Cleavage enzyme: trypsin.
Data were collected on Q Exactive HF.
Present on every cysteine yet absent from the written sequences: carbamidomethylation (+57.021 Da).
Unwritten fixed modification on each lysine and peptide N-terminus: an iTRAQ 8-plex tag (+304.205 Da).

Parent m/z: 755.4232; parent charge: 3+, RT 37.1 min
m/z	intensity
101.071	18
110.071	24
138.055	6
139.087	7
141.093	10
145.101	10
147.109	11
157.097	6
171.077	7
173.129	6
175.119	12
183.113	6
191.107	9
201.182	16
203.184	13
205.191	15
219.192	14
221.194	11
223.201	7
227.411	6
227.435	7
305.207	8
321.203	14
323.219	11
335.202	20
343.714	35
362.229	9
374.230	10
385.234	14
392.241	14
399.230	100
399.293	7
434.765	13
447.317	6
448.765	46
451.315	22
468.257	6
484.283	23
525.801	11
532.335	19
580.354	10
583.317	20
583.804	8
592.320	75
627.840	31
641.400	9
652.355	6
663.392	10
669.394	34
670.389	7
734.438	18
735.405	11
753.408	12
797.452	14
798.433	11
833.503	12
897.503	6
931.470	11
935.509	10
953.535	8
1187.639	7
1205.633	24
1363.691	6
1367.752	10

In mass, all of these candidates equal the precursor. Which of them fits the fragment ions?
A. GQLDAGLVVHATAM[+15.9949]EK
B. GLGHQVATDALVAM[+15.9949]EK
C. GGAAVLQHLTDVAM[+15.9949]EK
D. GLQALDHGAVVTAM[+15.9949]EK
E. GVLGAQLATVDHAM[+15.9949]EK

B fits best. Count of matched b and y ions: 4 for A, 15 for B, 6 for C, 4 for D and 6 for E.

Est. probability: 0.99
Assignments: y1 = 451.315, y2 = 580.354, y4 = 798.433, y5 = 897.503, b1 = 362.229, b3 = 532.335, b4 = 669.394, b4(2+) = 335.202, b5 = 797.452, b5(2+) = 399.230, b6(2+) = 448.765, b7(2+) = 484.283, b9(2+) = 592.320, b10(2+) = 627.840, b11 = 1367.752, y3-CH4SO = 663.392, y5-CH4SO = 833.503, b8-H2O(2+) = 525.801, b9-H2O(2+) = 583.317, b9-NH3(2+) = 583.804, a2 = 447.317, a4 = 641.400, immonium Q = 101.071, immonium H = 110.071